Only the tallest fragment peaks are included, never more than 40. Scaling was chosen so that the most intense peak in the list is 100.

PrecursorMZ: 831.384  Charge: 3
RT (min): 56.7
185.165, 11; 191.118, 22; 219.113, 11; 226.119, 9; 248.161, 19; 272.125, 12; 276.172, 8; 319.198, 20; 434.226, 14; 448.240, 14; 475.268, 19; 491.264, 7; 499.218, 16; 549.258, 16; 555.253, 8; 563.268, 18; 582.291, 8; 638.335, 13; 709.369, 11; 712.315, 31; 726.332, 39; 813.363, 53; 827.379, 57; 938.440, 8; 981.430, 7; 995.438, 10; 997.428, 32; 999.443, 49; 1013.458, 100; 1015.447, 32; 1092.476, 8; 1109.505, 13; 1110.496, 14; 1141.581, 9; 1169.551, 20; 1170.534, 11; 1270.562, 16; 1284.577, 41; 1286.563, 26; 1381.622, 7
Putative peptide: no peptide assigned
Measured neutral mass: 2491.130 Da

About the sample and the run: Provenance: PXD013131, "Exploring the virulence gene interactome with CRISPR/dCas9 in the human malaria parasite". The sample was sourced from Plasmodium falciparum 3D7. Formaldehyde cross-linked ring-stage parasites, nuclear chromatin sonicated, anti-HA immunoprecipitation of dCas9-3HA, on-bead trypsin/LysC digestion, C18 StageTip desalting; nanoLC-MS/MS data-dependent label-free on Q Exactive HF-X. The protein sample was treated with trypsin for digestion. Instrument: Q Exactive HF-X, HCD.